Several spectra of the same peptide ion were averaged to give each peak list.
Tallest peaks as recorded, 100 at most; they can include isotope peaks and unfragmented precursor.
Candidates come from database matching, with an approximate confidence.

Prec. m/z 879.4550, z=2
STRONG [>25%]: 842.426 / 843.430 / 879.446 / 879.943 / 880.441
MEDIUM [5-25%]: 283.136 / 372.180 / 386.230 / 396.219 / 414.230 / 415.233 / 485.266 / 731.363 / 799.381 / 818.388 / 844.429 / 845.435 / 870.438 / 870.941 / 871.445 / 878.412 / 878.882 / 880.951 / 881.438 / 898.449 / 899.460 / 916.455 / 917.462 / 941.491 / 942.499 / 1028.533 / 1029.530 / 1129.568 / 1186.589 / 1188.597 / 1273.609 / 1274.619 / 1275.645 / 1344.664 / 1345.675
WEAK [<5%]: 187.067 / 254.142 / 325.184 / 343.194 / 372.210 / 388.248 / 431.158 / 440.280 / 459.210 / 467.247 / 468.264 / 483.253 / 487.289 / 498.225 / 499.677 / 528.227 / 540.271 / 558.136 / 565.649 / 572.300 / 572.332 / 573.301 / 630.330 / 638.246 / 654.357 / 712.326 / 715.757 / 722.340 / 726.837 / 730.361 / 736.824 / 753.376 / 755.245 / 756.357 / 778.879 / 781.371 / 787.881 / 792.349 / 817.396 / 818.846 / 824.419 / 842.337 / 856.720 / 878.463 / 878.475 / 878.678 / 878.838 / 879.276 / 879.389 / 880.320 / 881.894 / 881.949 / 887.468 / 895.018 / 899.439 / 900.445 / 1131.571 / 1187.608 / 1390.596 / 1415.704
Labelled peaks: 325.18 -> b4-H2O | 343.19 -> b4 | 386.23 -> a5 | 396.22 -> b5-H2O | 414.23 -> b5 | 467.25 -> b6-H2O | 485.27 -> b6 | 487.29 -> y4 | 572.30 -> b7 | 730.36 -> b9 | 778.88 -> y16-NH3^2 | 799.38 -> b10-H2O | 817.40 -> b10 | 824.42 -> y7-H2O | 842.43 -> y7 | 843.43 -> y7 M+1 | 844.43 -> y7 M+2 | 845.44 -> y7 M+3 | 870.44 -> prec-H2O^2 | 870.94 -> prec-H2O^2 M+1 | 871.45 -> prec-H2O^2 M+2 | 879.45 -> prec^2 | 879.94 -> prec^2 M+1 | 880.44 -> prec^2 M+2 | 880.95 -> prec^2 M+3 | 898.45 -> b11-H2O | 899.44 -> b11-H2O M+1 | 899.46 -> b11-H2O M+1 | 916.46 -> b11 | 917.46 -> b11 M+1 | 941.49 -> y8 | 942.50 -> y8 M+1 | 1028.53 -> y9 | 1029.53 -> y9 M+1 | 1129.57 -> y10 | 1186.59 -> y11 | 1187.61 -> y11 M+1 | 1273.61 -> y12 | 1274.62 -> y12 M+1 | 1344.66 -> y13 | 1345.68 -> y13 M+1 | 1415.70 -> y14
Top candidate: IAASAASGTSVPEEAQLR
Confidence: 0.99
Not ruled out: none
Modifications: none
Formula: C73H124N22O28
Calculated mass: 1756.8955 Da
Intensity explained: 73%

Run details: Organism: Zea mays. Fragmentation was carried out by CID.